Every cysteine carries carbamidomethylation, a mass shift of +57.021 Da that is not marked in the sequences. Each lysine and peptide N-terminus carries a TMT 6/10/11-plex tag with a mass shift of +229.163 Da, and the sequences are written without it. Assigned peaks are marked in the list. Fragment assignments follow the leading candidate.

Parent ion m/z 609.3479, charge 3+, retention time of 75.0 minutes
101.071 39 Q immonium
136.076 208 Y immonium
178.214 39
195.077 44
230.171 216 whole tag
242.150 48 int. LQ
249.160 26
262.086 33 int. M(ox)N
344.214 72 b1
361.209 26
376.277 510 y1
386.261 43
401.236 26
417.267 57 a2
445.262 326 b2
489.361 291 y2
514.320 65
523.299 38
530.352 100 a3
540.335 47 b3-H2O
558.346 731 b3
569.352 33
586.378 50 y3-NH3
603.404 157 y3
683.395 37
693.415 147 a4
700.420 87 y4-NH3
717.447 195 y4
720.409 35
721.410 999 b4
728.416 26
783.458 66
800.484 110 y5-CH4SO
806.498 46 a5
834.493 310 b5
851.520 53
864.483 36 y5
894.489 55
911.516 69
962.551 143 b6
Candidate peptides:
1. NTLYLQM(ox)NNLK, probability 99%
Modifications: oxidation on M7
Share of listed intensity explained: 88%
Backbone bonds with an ion: 10 of 10
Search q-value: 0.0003

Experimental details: The material is from Felis catus. The study sought serum protein biomarkers for early detection of chronic kidney disease in domestic cats. Serum from cats with chronic kidney disease and healthy control cats was profiled by shotgun proteomics in two independent cohorts. Protein cleavage by trypsin. Mass spectrometer: Orbitrap Fusion Lumos.